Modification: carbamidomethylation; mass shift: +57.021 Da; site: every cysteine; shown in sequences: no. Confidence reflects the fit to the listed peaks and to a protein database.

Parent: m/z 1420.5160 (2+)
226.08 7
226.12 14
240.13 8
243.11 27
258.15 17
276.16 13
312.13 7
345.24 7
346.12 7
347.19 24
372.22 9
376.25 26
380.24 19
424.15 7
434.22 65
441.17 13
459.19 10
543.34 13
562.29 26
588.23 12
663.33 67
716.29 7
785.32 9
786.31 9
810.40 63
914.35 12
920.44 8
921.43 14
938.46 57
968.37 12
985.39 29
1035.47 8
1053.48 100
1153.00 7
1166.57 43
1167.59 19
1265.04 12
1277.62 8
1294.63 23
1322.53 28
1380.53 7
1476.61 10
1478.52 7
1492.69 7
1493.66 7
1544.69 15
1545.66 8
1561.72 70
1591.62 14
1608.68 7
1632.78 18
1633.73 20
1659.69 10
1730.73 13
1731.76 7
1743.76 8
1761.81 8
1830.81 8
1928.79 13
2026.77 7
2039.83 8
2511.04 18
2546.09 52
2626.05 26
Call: NQSEEQS(ph)EAS(ph)S(ph)EQLDQFTQSAEK
Reliability: very strong
Runners-up: none in contention
Modified residues: phosphorylation on S7, phosphorylation on S10 and phosphorylation on S11 | Molecular formula: C104H165N30O57P3 | Monoisotopic mass: 2839.0148 Da | Precursor error: +0.9 ppm | Explained intensity: 58% | Backbone bonds with an ion: 14 of 22 | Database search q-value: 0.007 | Neutral mass: 2839.017 Da
Marked peaks:
226.08,b2-NH3
243.11,b2
258.15,y2-H2O
276.16,y2
312.13,b3-H2O
346.12,internal-SEE
347.19,y3
434.22,y4
441.17,b4-H2O
459.19,b4
562.29,y5
588.23,b5
663.33,y6
716.29,b6
785.32,b7-H3PO4
810.40,y7
914.35,b8-H3PO4
920.44,y8-H2O
921.43,y8-NH3
938.46,y8
985.39,b9-H3PO4
1035.47,y9-H2O
1053.48,y9
1166.57,y10
1277.62,y11-NH3
1294.63,y11
1492.69,y13-H3PO4
1659.69,y14-H3PO4
1730.73,y15-H3PO4
2026.77,y17-H3PO4

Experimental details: The sample was prepared from Homo sapiens. The protease used was trypsin. Note that the instrument was Q Exactive HF-X. Multiply charged fragments may be listed at their singly charged m/z, since the data were charge-deconvoluted.